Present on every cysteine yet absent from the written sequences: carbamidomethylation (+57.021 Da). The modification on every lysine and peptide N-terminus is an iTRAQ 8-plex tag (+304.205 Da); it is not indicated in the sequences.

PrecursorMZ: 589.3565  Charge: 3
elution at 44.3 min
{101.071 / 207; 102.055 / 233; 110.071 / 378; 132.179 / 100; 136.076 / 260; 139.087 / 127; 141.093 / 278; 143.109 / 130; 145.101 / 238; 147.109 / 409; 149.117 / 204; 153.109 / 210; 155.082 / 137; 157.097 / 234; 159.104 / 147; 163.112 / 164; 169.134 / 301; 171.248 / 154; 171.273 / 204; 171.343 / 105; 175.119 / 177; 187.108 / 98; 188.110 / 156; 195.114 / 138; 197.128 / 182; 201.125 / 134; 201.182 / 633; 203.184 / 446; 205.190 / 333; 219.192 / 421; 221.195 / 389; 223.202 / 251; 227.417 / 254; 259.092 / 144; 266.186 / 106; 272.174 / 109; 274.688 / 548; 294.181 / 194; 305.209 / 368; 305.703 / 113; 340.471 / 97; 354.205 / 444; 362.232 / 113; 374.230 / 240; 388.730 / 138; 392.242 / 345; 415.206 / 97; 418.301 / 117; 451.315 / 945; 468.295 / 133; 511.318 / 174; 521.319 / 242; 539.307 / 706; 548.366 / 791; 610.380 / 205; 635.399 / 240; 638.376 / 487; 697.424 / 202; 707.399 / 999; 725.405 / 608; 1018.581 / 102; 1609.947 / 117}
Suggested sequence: SFVSPPVLSPK (prob. 99%)
PTMs: only the fixed ones; Molecular formula: C69[13C]14H136N18[15N]2O21; Theoretical neutral mass: 1765.0599 Da; Bond coverage: 8 of 10; Precursor neutral mass: 1765.048 Da
Peak labels: 707.399 is b4-H2O; 451.315 is y1; 548.366 is y2; 539.307 is b2; 725.405 is b4; 274.688 is y2^2; 638.376 is b3; 305.209 is whole tag; 392.242 is b1; 635.399 is y3; 610.380 is a3; 294.181 is internal PPV; 511.318 is a2; 1018.581 is b7

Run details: Taxonomy: Capra hircus. Conditions of this sample: strain: Anhui white goat; material: ovary; itraq mix: prepubertal and pubertal ovaries. Protease for the digest: trypsin. Instrument: Q Exactive HF.